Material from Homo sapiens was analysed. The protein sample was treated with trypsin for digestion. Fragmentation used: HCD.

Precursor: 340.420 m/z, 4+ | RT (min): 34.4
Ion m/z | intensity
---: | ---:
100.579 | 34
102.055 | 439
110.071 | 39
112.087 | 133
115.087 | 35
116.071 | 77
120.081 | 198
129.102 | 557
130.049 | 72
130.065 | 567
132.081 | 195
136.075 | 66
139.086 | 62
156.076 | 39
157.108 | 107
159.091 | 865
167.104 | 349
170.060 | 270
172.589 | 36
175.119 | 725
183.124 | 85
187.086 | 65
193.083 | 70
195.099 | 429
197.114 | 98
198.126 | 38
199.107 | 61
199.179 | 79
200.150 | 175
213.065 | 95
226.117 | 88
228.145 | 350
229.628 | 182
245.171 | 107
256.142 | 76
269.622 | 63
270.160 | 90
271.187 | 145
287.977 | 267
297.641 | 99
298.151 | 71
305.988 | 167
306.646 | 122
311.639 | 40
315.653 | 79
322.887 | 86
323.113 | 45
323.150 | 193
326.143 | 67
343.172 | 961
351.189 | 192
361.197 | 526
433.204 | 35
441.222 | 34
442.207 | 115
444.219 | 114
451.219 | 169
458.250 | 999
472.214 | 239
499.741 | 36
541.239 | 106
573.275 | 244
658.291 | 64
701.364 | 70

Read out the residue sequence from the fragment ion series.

Taking the precursor at m/z 340.420 with its charge of 4+, we get a neutral mass of 1357.651 Da.

y series, C-terminal residue first, counted from water plus a proton (19.018):
y1 175.119: +156.101 = R
y2 361.197: +186.078 = W
y3 458.250: +97.053 = P
y4 573.275: +115.025 = D
y5 701.364: +128.089 = K
The whole peptide (MH+) lies 657.29 above the last y ion, matching a stretch that the mass alone does not identify

In the b series, reading runs from the N-terminus and begins at a proton (1.007):
b2 228.145: +227.138 = a gap consistent with A + R, or L/I + N, or Q + V
b3 343.172: +115.027 = D
b4 472.214: +129.042 = E
b5 658.291: +186.077 = W

What the steps support is <227.138>DEWKDPWR; they leave the rest open.

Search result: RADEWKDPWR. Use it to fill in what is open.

The gap of 227.138 is RA, calculated 227.138.
Peptide mass: 1357.653 Da (calculated).

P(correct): 99%
Peak assignments:
102.055: imm E
112.087: imm R-NH3
157.108: y1-H2O
159.091: imm W
172.589: y2-NH3^2
175.119: y1
200.150: a2
228.145: b2
229.628: y3^2
326.143: b3-NH3
343.172: b3
351.189: y5^2
361.197: y2
441.222: y3-NH3
442.207: b7-H2O^2
444.219: a4
458.250: y3
472.214: b4
499.741: b8^2
573.275: y4
658.291: b5
701.364: y5